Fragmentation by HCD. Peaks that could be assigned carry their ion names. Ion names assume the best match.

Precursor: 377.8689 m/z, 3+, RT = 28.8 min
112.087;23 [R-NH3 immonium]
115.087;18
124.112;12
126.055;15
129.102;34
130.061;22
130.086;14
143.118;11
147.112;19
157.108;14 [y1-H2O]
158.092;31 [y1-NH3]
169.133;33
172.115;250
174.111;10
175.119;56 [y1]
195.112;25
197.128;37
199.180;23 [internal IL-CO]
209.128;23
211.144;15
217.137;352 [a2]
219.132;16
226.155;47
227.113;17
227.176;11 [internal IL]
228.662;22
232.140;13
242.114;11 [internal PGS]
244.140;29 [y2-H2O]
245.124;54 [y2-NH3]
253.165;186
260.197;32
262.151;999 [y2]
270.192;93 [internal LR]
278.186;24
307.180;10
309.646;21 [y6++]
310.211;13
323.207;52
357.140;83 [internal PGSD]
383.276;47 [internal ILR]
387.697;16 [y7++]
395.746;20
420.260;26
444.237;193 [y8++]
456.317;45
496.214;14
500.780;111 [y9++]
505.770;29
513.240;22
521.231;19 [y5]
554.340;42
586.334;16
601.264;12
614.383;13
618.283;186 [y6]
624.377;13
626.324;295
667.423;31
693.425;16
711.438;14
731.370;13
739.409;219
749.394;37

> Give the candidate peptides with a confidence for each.
MILRPGSDSR, 0.99

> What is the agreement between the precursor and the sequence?
We calculate m/z 377.8695, so the error is -1.5 ppm.

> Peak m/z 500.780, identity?
Assignment for m/z 500.780: y9++, i.e. the last 9 residues (ILRPGSDSR), charge 2+.

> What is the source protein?
Signal-transducing adaptor protein 1 (STAP1, Q9ULZ2), residues 200 to 209.